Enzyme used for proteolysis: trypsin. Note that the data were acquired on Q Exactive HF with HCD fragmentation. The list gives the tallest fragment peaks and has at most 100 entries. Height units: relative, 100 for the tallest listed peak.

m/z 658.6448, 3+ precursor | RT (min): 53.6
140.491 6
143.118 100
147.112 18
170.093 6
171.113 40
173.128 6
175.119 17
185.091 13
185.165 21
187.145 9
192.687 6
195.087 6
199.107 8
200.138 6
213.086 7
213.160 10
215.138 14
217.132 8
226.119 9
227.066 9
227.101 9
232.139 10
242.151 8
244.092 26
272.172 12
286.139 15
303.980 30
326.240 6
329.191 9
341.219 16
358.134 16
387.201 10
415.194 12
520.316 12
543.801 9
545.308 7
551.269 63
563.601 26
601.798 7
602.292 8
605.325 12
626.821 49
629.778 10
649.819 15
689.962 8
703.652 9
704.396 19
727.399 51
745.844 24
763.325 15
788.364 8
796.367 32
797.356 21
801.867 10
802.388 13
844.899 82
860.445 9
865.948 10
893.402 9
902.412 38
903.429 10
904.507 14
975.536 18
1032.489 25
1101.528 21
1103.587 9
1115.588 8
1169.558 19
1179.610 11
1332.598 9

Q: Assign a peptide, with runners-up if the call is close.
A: GIDPTGTYHGDSDLQLER (confident)

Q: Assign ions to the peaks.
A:
y1 175.119
y4 545.308
y7 860.445
y9 1032.489
y10 1169.558
y11 1332.598
y13++ 745.844
y14++ 796.367
y15++ 844.899
y15+++ 563.601
y16++ 902.412
b2 171.113
b3 286.139
y16-H2O++ 893.402
a2 143.118